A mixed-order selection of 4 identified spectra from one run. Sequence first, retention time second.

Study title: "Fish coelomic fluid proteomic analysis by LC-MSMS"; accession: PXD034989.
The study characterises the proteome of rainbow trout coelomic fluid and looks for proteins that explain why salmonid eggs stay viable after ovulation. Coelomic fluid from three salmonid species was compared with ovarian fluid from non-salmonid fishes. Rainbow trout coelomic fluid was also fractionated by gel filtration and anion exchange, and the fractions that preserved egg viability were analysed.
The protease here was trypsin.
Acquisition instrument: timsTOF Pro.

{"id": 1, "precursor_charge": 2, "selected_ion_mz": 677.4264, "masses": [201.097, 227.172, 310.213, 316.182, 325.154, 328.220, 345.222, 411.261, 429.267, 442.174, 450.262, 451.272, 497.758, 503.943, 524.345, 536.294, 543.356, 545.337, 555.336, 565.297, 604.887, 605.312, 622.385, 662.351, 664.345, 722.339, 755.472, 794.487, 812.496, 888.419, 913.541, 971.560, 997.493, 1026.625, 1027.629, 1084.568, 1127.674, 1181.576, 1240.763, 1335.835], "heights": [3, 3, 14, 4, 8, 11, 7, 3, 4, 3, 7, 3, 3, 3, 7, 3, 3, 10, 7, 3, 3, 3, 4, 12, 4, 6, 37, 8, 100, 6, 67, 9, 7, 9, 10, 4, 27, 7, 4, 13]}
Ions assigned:
mz,ion
345.222,y3 +IGR
545.337,y5 +SI
755.472,y7 +PL
812.496,y8 +G
913.541,y9 +T
1026.625,y10 +L
1127.674,y11 +T
1240.763,y12 +L
227.172,b2 +IL
328.220,b3 +T
794.487,y8-H2O
555.336,y11-H2O^2+
310.213,b3-H2O
524.345,b5-H2O
316.182,int TLT
429.267,int LTLT
1027.629,y10 M+1
Candidate: ILTLTGPLSIIGR (confidence 99%)
Eluted at 85.6 min

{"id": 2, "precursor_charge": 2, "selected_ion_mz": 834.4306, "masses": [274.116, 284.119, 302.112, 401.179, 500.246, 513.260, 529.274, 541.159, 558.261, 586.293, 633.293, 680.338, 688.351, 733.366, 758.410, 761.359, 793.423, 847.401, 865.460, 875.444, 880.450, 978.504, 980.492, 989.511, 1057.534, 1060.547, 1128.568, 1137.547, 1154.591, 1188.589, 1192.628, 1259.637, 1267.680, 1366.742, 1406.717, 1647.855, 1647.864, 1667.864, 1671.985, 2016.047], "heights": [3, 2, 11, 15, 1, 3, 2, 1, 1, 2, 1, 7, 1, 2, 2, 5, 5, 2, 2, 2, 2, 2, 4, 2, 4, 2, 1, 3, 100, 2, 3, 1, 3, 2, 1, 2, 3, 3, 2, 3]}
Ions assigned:
mz,ion
586.293,y5
733.366,y6 +F
847.401,y7 +N
1057.534,y9 +PI
529.274,y9^2+
1154.591,y10 +P
1267.680,y11 +I
1366.742,y12 +V
302.112,b2 +DW
401.179,b3 +V
274.116,a2
Candidate: DWVIPPINFPENAR (confidence 99%)
Another precursor seems to contribute: VASSETINAIWAEFK (2+, m/z 833.43): y5 680.338, b7 688.351, y6 793.423, y8 978.504, y10 1192.628
Eluted at 86.1 min

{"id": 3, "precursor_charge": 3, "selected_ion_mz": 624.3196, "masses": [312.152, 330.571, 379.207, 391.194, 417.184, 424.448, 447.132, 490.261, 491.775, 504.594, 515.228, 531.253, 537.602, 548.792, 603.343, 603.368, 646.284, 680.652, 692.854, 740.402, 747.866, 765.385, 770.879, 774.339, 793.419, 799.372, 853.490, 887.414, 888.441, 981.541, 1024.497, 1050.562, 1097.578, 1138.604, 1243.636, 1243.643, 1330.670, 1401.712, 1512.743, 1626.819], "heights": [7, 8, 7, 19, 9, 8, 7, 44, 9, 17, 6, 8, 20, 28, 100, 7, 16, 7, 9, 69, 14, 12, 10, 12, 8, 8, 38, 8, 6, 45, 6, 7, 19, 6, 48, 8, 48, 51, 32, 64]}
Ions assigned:
mz,ion
391.194,y3 +SER
490.261,y4 +V
603.343,y5 +I
740.402,y6 +H
853.490,y7 +L
981.541,y8 +Q
548.792,y9^2+ +D
1243.643,y10 +F
1330.670,y11 +S
1401.712,y12 +A
765.385,y13^2+ +Q
1626.819,y14 +P
692.854,y12-NH3^2+
1512.743,y13-NH3
379.207,int QLH
531.253,int PQASF
646.284,int PQASFD
Candidate: IMPQASFDQLHIVSER (confidence 99%)
Eluted at 62.8 min

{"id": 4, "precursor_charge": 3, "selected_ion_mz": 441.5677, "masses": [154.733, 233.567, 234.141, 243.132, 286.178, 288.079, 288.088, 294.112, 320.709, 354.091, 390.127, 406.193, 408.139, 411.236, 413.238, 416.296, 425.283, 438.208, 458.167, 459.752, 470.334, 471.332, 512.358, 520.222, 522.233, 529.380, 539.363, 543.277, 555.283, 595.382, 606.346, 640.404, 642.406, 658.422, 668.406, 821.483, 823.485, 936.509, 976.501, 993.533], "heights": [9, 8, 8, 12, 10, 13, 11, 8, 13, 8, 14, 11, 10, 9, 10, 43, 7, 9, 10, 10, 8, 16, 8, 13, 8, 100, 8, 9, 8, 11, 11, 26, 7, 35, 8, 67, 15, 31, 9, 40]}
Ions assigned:
mz,ion
416.296,y3 +LKR
529.380,y4 +L
658.422,y5 +E
821.483,y6 +Y
936.509,y7 +D
993.533,y8 +G
512.358,y4-NH3
640.404,y5-H2O
320.709,y5-H2O^2+
459.752,y7-H2O^2+
976.501,y8-NH3
243.132,int EL
288.079,int DGD
390.127,int DYE-H2O
406.193,int YEL
408.139,int DYE
Candidate: LTDGDYELLKR (confidence 99%)
Eluted at 37.4 min